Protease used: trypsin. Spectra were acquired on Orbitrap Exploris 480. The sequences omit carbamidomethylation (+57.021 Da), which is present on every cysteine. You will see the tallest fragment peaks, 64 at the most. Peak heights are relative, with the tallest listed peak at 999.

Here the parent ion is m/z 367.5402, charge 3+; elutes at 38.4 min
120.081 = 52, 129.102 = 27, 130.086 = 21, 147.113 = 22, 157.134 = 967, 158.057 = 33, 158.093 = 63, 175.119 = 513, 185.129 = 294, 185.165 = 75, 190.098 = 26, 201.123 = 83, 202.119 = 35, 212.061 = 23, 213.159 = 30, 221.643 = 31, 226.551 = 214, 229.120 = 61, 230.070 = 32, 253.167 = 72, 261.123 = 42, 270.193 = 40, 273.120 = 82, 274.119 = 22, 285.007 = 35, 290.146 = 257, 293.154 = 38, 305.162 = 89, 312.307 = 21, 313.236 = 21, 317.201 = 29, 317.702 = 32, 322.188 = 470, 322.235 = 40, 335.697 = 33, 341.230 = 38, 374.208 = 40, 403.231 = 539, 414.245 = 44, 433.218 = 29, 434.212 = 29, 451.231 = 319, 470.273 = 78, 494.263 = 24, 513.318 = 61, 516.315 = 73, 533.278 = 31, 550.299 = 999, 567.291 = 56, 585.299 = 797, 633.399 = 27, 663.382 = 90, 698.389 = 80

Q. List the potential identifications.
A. IRAEDILDR [99%]

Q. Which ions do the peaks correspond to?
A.
| m/z | ion |
|---|---|
| 175.12 | y1 +R |
| 290.15 | y2 +D |
| 403.23 | y3 +L |
| 202.12 | y3^2 |
| 516.32 | y4 +I |
| 494.26 | y8^2 |
| 270.19 | b2 +IR |
| 341.23 | b3 +A |
| 470.27 | b4 +E |
| 585.30 | b5 +D |
| 293.15 | b5^2 |
| 698.39 | b6 +I |
| 158.09 | y1-NH3 |
| 273.12 | y2-NH3 |
| 253.17 | b2-NH3 |
| 567.29 | b5-H2O |
| 313.24 | a3 |

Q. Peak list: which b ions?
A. b2, b3, b4, b5 and b6.

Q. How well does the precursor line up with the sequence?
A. The m/z calculates to 367.5401, so the error is +0.2 ppm.

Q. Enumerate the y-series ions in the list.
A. y1, y2, y3, y4 and y8.